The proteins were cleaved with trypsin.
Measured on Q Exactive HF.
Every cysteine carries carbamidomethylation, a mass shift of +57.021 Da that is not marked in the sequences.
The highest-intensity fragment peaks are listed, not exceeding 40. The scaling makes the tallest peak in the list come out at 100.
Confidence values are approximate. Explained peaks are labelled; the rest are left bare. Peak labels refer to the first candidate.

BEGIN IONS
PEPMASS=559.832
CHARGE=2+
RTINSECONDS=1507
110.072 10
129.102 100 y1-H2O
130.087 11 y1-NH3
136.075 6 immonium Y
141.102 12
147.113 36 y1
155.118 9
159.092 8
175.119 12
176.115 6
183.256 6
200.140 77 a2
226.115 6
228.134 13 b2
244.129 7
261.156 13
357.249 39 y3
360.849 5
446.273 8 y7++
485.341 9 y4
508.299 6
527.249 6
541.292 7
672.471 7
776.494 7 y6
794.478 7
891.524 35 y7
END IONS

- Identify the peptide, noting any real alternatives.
  NIDYKKPLK
ID confidence: 99%

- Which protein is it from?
  Probable E3 ubiquitin-protein ligase HERC4 (HERC4, Q5GLZ8), residues 731 to 739.

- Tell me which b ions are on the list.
  b2.

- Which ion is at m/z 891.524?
  m/z 891.524: y7, the last 7 residues (DYKKPLK), charge 1+.

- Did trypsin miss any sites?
  Number missed: 1, directly after K5.